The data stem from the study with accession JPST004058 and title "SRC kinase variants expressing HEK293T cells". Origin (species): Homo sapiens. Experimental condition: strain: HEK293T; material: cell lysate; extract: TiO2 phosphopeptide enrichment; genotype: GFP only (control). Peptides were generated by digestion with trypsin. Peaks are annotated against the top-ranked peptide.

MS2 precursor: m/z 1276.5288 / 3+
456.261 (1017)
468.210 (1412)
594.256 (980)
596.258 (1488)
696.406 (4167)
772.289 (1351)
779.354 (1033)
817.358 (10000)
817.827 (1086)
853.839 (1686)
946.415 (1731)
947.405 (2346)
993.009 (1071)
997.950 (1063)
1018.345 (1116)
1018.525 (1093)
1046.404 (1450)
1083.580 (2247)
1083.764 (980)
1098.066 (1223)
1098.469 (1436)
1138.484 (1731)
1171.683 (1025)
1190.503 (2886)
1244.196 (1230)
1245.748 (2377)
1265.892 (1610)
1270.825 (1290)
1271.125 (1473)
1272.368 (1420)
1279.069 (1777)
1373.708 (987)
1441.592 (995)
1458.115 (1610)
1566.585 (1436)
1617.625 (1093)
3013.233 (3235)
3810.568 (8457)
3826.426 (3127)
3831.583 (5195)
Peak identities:
m/z 817.358: y6
m/z 1046.404: y17++
m/z 1566.585: y26++
m/z 696.406: b6
m/z 1083.580: b10
Peptide candidates:
  WTPVIVSNSVVS(ph)EEEEEEAEEGENEEPQC(cam)QER (55%)